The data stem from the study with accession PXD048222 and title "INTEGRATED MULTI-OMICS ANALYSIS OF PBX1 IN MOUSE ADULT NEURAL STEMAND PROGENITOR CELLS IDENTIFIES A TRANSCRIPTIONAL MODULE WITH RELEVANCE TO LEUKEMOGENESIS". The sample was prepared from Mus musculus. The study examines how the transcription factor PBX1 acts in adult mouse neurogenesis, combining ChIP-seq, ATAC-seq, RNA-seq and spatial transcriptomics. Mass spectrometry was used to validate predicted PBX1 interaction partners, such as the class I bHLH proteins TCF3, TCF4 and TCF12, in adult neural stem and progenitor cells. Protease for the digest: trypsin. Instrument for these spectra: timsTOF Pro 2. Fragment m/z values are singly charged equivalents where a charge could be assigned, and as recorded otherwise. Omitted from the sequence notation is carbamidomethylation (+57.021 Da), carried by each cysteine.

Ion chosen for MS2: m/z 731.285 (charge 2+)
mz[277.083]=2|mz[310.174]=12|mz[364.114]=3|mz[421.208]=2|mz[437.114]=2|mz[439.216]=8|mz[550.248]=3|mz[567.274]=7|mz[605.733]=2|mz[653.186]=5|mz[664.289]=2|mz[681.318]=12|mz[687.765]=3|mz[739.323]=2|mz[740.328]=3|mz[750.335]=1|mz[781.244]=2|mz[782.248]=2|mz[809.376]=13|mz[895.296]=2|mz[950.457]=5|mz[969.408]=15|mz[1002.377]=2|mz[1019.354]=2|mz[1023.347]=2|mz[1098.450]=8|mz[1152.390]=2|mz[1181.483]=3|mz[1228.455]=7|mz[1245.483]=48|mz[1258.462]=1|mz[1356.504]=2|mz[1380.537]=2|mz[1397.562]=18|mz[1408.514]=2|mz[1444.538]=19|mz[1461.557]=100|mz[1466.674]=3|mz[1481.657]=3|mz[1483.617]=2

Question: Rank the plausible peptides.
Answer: SEM[Oxidation]ECQNQEYK
How sure: confident

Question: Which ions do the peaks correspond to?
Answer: 277.083 internal EM[Oxidation]; 310.174 y2; 364.114 b3; 421.208 y3-H2O; 437.114 internal M[Oxidation]EC; 439.216 y3; 550.248 y4-NH3; 567.274 y4; 653.186 b5; 664.289 y5-NH3; 681.318 y5; 687.765 y10++; 781.244 b6; 809.376 y6; 895.296 b7; 969.408 y7; 1023.347 b8; 1098.450 y8; 1152.390 b9; 1181.483 y9-CH4SO; 1228.455 y9-NH3; 1245.483 y9; 1356.504 y10-H2O; 1461.557 precursor

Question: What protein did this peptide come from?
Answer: Keratin, type I cytoskeletal 13 (Krt13, P08730), residues 371 to 381.